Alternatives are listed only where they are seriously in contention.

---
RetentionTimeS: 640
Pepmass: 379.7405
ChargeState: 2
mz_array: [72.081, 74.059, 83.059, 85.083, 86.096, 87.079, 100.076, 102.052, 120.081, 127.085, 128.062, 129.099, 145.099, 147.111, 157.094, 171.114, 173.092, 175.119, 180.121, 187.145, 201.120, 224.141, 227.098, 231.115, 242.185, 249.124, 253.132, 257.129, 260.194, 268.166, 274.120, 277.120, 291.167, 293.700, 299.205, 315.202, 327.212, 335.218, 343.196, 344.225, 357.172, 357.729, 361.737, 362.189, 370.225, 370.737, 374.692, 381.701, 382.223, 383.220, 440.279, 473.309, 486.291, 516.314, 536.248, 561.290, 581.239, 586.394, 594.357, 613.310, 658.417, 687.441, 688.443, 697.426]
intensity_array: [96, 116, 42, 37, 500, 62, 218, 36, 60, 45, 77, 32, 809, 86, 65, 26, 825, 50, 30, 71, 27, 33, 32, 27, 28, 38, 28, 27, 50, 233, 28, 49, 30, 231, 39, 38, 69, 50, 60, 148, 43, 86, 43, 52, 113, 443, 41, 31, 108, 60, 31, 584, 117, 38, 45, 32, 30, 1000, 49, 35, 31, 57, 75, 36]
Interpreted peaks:
| m/z | ion |
|---|---|
| 147.111 | y1 |
| 260.194 | y2 |
| 473.309 | y4 |
| 586.394 | y5 |
| 293.700 | y5 2+ |
| 687.441 | y6 |
| 344.225 | y6 2+ |
| 173.092 | b2 |
| 242.185 | y2-H2O |
| 335.218 | y6-H2O 2+ |
| 268.166 | b3-H2O |
| 594.357 | b6-H2O |
| 145.099 | a2 |
| 370.737 | precursor-H2O 2+ |
| 72.081 | immonium V |
| 74.059 | immonium T |
| 86.096 | immonium L/I |
Top candidate: ATIVNIK - 0.30 or ATVINIK - 0.25
Precursor neutral mass: 757.466 Da

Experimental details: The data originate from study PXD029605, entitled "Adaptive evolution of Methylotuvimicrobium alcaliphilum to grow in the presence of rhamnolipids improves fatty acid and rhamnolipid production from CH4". The sample was sourced from Methylotuvimicrobium alcaliphilum 20Z. Experimental condition: material: cells; medium: Pi medium with methane. The proteins were cleaved with trypsin. Tandem mass spectra were obtained on 6550 iFunnel Q-TOF LC/MS.